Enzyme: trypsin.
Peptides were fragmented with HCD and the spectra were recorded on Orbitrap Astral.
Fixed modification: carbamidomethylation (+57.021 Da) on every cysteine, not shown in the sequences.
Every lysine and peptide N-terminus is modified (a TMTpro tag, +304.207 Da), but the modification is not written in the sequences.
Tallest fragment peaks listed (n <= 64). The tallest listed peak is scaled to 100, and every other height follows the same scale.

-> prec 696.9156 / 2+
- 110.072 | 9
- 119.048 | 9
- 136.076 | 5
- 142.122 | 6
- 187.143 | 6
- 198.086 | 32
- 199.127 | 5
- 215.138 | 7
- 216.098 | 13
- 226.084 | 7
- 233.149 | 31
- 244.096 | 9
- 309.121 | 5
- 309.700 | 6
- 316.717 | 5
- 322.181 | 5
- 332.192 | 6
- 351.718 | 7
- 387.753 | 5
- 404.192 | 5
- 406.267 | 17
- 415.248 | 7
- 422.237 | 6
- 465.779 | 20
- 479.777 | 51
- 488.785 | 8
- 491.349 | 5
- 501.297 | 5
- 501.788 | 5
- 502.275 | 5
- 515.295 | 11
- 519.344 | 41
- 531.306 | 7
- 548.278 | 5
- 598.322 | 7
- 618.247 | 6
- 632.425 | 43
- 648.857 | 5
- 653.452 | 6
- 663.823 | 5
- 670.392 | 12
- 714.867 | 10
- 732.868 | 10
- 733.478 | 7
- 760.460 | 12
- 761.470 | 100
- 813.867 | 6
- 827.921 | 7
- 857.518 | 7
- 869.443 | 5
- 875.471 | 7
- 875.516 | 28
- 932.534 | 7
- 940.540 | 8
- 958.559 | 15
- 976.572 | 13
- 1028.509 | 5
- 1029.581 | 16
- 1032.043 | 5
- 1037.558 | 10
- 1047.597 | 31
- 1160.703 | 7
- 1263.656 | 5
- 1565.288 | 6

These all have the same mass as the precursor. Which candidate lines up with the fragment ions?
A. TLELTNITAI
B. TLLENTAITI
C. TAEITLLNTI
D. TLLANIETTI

Answer: B

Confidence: 0.99
Interpreted peaks: 233.149 y2 | 406.267 b1 | 519.344 b2 | 632.425 b3 | 761.470 b4 | 875.516 b5 | 976.572 b6 | 1047.597 b7 | 215.138 y2-H2O | 857.518 b5-H2O | 958.559 b6-H2O | 1029.581 b7-H2O | 491.349 a2 | 733.478 a4 | 198.086 internal NT-H2O | 216.098 internal NT